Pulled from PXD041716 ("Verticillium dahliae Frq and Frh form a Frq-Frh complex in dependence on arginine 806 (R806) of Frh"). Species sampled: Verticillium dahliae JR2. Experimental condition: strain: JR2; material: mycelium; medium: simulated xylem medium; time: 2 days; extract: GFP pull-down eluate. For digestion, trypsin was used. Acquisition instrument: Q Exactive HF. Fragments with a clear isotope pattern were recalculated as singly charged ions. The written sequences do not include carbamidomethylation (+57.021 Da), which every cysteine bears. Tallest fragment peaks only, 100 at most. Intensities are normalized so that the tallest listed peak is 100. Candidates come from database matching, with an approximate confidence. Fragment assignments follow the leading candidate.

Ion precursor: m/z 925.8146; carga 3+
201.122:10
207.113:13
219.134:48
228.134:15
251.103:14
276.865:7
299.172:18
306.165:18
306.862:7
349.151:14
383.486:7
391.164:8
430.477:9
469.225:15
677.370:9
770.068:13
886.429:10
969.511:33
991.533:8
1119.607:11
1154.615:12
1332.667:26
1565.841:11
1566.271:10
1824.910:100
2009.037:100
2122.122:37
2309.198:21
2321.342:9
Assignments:
| m/z | ion |
|---|---|
| 201.12 | y2-H2O |
| 219.13 | y2 |
| 228.13 | internal-LN |
| 251.10 | internal-YS |
| 299.17 | internal-GQL |
| 306.17 | y3 |
| 349.15 | internal-NAY |
| 469.23 | y4 |
| 886.43 | b9 |
| 969.51 | b19²⁺ |
| 1332.67 | b13 |
| 1824.91 | b18 |
| 2009.04 | b20 |
| 2122.12 | b21 |
Potential peptides:
1) KGELAEGSNVLYAHLGGQLALNAYSSL (confidence 90%)
PTMs: none
Precursor mass error: -0.7 ppm
Explained intensity: 75%
Cleavages seen: 9 of 26